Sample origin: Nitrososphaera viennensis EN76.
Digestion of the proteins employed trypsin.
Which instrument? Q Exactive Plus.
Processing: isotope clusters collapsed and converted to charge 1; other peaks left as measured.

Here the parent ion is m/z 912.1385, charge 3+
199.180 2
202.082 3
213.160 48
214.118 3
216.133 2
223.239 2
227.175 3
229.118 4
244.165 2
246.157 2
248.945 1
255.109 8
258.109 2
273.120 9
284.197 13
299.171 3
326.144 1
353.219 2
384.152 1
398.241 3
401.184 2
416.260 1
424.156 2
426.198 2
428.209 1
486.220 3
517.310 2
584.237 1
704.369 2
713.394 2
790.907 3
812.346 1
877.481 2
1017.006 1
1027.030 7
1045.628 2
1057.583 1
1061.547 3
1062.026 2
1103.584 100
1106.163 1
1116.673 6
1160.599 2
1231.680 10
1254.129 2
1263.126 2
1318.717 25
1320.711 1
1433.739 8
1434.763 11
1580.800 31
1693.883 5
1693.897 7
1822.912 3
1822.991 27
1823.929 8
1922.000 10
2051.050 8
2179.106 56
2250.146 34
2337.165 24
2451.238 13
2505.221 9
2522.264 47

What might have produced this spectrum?
VIANSAGAEVEIFDSKPEFNVTAVAR
Posterior probability: 0.99
Other candidates: -

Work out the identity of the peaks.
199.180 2 none
202.082 3 int NS
213.160 48 b2
214.118 3 int NV
216.133 2 int SK
223.239 2 none
227.175 3 none
229.118 4 int EV
244.165 2 none
246.157 2 y2
248.945 1 none
255.109 8 int ANS-H2O
258.109 2 int GAE
273.120 9 int ANS
284.197 13 b3
299.171 3 int IAN
326.144 1 none
353.219 2 none
384.152 1 none
398.241 3 b4
401.184 2 none
416.260 1 y4
424.156 2 none
426.198 2 none
428.209 1 none
486.220 3 none
517.310 2 y5
584.237 1 none
704.369 2 none
713.394 2 y7-NH3
790.907 3 y14²⁺
812.346 1 none
877.481 2 y8
1017.006 1 none
1027.030 7 none
1045.628 2 none
1057.583 1 none
1061.547 3 y19²⁺
1062.026 2 none
1103.584 100 y10
1106.163 1 none
1116.673 6 none
1160.599 2 none
1231.680 10 y11
1254.129 2 none
1263.126 2 none
1318.717 25 y12
1320.711 1 none
1433.739 8 y13
1434.763 11 none
1580.800 31 y14
1693.883 5 none
1693.897 7 y15
1822.912 3 y16
1822.991 27 none
1823.929 8 none
1922.000 10 y17
2051.050 8 y18
2179.106 56 y20
2250.146 34 y21
2337.165 24 y22
2451.238 13 y23
2505.221 9 y24-NH3
2522.264 47 y24

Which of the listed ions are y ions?
y2, y4, y5, y8, y10, y11, y12, y13, y14, y15, y16, y17, y18, y19, y20, y21, y22, y23 and y24.

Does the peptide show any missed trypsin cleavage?
No, none.

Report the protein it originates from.
Putative protease TldD (NVIE_011720, A0A060HJI6), residues 157 to 182.

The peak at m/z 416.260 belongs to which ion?
The ion observed at m/z 416.260 is y4. It represents the last 4 residues (AVAR), charge 1+.